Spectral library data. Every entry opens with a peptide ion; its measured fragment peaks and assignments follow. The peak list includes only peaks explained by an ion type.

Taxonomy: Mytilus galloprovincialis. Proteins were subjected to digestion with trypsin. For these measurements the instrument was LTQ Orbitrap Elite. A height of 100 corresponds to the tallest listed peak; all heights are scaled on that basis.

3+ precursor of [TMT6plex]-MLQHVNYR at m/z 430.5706
110.071	100	imm. H
136.075	15	imm. Y
158.093	8	y1-NH3
175.119	23	y1
230.170	75	whole tag
321.155	16	y2-NH3
333.215	28	a1
338.182	11	y2
361.211	72	b1
435.198	12	y3-NH3
446.299	13	a2
452.225	34	y3
474.295	51	b2
551.294	44	y4
574.358	17	a3
602.353	41	b3
688.351	15	y5
Match probability: 99%

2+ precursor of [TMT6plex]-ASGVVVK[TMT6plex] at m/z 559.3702
230.170	100	whole tag
273.212	16	a1
301.208	18	b1
376.276	37	y1
388.240	6	b2
475.345	23	y2
516.335	23	a4
544.330	46	b4
574.413	21	y3
615.402	6	a5
643.398	34	b5
730.502	6	y5
742.468	10	b6
817.537	10	y6
1117.732	31	p
Match probability: 98%